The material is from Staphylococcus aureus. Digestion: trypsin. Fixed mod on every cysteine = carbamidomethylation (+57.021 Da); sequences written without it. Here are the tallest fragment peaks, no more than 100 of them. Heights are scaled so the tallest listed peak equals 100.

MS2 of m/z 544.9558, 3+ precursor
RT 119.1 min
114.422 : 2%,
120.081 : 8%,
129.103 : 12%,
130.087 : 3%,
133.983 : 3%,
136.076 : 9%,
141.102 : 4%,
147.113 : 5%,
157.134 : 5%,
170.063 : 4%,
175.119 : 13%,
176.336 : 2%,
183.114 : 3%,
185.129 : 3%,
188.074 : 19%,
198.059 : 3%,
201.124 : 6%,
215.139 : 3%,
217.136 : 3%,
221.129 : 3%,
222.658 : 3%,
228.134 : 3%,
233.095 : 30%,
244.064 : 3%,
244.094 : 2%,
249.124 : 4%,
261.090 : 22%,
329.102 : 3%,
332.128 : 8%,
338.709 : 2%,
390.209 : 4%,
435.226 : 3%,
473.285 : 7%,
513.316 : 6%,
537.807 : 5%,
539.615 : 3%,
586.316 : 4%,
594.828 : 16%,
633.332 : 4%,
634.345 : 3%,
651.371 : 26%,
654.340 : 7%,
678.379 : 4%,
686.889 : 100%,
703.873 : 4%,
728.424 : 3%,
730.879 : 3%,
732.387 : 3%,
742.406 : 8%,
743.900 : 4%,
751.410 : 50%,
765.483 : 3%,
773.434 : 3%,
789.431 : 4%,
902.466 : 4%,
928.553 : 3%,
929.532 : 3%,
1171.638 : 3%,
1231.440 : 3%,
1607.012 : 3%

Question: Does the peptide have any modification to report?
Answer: No reportable modification.

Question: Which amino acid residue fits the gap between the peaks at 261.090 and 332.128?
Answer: The gap is 71.038, which matches alanine (A), residue mass 71.037.

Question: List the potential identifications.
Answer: MEALNEYIRPQLR - 0.99

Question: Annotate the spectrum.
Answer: 136.076 imm Y; 157.134 int AL-CO; 175.119 y1; 185.129 int AL; 228.134 int LN; 233.095 a2; 244.094 int NE; 261.090 b2; 332.128 b3; 473.285 y7^2; 513.316 y4; 537.807 y8^2; 586.316 y9-NH3^2; 594.828 y9^2; 651.371 y10^2; 678.379 y11-NH3^2; 686.889 y11^2; 742.406 y12-H2O^2; 751.410 y12^2

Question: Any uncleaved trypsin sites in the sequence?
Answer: No missed sites.

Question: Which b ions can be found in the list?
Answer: b2 and b3.

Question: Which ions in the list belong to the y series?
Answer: y1, y4, y7, y8, y9, y10, y11 and y12.